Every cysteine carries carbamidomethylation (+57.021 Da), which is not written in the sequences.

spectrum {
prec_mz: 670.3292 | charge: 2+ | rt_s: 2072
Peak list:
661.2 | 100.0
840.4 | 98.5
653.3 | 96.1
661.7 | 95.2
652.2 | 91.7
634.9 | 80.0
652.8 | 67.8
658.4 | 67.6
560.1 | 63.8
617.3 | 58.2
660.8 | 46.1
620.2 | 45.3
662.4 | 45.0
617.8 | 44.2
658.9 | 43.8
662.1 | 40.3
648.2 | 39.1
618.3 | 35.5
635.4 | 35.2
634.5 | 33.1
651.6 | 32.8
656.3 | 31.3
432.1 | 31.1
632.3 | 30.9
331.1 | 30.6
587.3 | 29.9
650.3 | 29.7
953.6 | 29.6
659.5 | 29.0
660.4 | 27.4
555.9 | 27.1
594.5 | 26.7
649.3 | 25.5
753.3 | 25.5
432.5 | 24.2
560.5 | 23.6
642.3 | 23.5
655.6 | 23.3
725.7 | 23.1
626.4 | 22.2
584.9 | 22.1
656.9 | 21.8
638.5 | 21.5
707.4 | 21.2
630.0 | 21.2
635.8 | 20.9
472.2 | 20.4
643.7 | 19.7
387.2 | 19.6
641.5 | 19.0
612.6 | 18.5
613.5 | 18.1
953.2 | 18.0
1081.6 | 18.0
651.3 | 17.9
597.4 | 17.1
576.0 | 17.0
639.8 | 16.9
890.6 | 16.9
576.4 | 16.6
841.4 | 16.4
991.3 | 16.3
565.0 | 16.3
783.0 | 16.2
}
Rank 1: NGSQISSFSTPSK
How sure: 0.99
Mods: none
Theoretical neutral mass: 1338.6416 Da
Share of listed intensity explained: 21%
Bonds covered: 7 of 12
Measured neutral mass: 1338.644 Da
Order not fixed by the main ion series: N1-G2, S7-S9, P11-K13
Assignments:
y3 331.1
y4 432.1
y7 753.3
y8 840.4
y9 953.6
y10 1081.6
y11^2 584.9
b4 387.2
b6 587.3
b10-18 991.3
a5 472.2
prec-18^2 661.2
y8 13C 841.4

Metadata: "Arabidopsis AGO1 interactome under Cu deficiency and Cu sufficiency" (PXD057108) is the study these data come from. The sample is from Arabidopsis thaliana. Conditions of this sample: strain: Col-0; material: seedlings; time: 12 days growth; extract: Strep-Tactin affinity purification of TST-AGO1 complexes. Cleaved with trypsin. Mass spectrometer: Orbitrap Fusion. Fragmentation method: CID. MS2 resolution: low (0.5 m/z tolerance).